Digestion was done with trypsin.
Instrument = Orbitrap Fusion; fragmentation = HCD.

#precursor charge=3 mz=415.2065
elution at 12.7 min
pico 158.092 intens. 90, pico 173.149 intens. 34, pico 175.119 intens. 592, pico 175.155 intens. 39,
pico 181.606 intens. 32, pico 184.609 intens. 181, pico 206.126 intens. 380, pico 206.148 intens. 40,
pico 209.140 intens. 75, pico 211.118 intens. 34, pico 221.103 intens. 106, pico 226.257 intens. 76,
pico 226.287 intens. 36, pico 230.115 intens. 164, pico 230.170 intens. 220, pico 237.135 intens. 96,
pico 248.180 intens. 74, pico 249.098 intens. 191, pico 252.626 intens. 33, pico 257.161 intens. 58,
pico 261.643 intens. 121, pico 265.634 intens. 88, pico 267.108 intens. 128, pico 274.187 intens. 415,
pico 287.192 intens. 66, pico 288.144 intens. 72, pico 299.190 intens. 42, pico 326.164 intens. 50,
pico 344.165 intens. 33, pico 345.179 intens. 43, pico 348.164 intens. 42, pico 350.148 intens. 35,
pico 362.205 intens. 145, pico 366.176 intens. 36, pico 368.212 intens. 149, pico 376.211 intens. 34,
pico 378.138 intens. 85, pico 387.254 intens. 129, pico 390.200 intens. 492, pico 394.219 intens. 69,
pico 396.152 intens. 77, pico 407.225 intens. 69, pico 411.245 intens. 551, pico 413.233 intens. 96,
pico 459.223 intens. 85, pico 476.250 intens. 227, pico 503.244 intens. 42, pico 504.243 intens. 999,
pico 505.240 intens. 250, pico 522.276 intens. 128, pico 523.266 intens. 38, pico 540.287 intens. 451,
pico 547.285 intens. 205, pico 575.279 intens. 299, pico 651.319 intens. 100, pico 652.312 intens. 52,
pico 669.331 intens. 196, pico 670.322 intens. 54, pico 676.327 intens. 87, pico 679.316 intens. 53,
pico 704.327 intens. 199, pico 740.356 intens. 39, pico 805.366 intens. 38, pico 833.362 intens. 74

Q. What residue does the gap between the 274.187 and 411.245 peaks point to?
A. A gap of 137.058 fits histidine (H), residue mass 137.059.

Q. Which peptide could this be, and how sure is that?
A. [TMT6plex]-C[Carbamidomethyl]NAEEHVR (confidence 0.99)

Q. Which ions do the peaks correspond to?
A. {"y1-NH3": 158.092, "y1": 175.119, "y3++": 206.126, "HV-CO internal": 209.140, "tag ion": 230.170, "HV internal": 237.135, "EH-H2O internal": 249.098, "y2-NH3": 257.161, "y4-H2O++": 261.643, "EH internal": 267.108, "y2": 274.187, "y5-H2O++": 326.164, "EHV-H2O internal": 348.164, "a1": 362.205, "EHV internal": 366.176, "EEH-H2O internal": 378.138, "b1": 390.200, "y3-NH3": 394.219, "EEH internal": 396.152, "y3": 411.245, "a2": 476.250, "b2": 504.243, "y4-H2O": 522.276, "y4-NH3": 523.266, "y4": 540.287, "a3": 547.285, "b3": 575.279, "y5-H2O": 651.319, "y5": 669.331, "a4": 676.327, "b4": 704.327, "a5": 805.366, "b5": 833.362}

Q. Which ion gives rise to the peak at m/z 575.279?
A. The peak at m/z 575.279 is assigned to b3, which represents the first 3 residues (CNA), charge 1+.

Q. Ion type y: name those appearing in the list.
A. y1, y2, y3, y4 and y5.

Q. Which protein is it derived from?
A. Lysosome-associated membrane glycoprotein 1 (LAMP1, P11279), residues 338 to 345.